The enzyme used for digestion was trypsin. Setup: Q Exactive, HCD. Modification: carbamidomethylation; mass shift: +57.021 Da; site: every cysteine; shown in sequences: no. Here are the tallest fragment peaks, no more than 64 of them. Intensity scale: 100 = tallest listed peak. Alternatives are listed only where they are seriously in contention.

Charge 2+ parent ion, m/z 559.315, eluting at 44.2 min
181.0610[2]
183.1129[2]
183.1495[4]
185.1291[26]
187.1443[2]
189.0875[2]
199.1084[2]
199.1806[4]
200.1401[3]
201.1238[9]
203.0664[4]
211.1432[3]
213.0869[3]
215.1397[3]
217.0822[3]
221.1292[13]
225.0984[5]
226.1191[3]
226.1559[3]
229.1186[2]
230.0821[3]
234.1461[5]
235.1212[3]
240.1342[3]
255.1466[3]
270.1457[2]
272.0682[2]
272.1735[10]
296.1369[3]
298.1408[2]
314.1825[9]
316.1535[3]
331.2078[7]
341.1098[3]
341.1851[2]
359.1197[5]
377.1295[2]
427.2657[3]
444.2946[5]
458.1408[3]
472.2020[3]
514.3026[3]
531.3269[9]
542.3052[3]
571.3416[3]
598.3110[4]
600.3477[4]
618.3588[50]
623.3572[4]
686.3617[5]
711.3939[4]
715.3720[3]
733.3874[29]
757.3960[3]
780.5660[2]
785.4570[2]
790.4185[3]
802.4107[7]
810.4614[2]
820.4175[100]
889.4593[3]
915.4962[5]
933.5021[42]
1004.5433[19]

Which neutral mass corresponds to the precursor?
By the relation M = (m/z − 1.00728) × 2, M is 1116.615 Da.

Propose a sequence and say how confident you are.
LAISDSSIGVR - confident

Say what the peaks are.
331.2078,y3
444.2946,y4
531.3269,y5
618.3588,y6
733.3874,y7
820.4175,y8
933.5021,y9
1004.5433,y10
185.1291,b2
314.1825,y3-NH3
427.2657,y4-NH3
514.3026,y5-NH3
600.3477,y6-H2O
715.3720,y7-H2O
802.4107,y8-H2O
915.4962,y9-H2O
183.1129,internal IS-H2O
201.1238,internal IS
203.0664,internal SD
298.1408,internal ISD-H2O
316.1535,internal ISD
377.1295,internal SDSS